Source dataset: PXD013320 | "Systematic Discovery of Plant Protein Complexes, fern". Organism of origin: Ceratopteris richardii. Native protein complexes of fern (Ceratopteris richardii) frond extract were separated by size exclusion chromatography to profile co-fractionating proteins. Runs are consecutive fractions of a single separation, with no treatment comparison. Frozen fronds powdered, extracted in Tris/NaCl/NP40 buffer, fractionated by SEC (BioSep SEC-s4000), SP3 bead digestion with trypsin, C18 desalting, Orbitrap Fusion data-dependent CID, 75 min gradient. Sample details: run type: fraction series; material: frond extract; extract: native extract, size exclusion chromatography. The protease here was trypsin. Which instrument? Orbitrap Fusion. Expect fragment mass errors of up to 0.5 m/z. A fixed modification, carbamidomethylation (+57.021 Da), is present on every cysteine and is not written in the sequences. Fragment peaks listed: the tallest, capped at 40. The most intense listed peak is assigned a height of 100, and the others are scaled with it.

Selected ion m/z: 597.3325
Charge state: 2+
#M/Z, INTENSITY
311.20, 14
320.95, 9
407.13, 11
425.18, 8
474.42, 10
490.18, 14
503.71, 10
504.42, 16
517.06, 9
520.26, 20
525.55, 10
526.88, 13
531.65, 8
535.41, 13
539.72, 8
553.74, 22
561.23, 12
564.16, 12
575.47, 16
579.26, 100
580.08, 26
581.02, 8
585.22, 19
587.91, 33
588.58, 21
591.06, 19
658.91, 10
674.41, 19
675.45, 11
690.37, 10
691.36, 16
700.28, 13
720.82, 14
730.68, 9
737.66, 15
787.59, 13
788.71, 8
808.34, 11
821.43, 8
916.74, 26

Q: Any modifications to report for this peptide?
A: None to report.

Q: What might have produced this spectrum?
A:
1) NYELGLPFIK - 0.99

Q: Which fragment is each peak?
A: 407.13 is b3 or y3, 504.42 is y4, 520.26 is b4, 587.91 is prec-H2O²⁺, 674.41 is y6, 690.37 is b6, 787.59 is y7 or b7, 916.74 is y8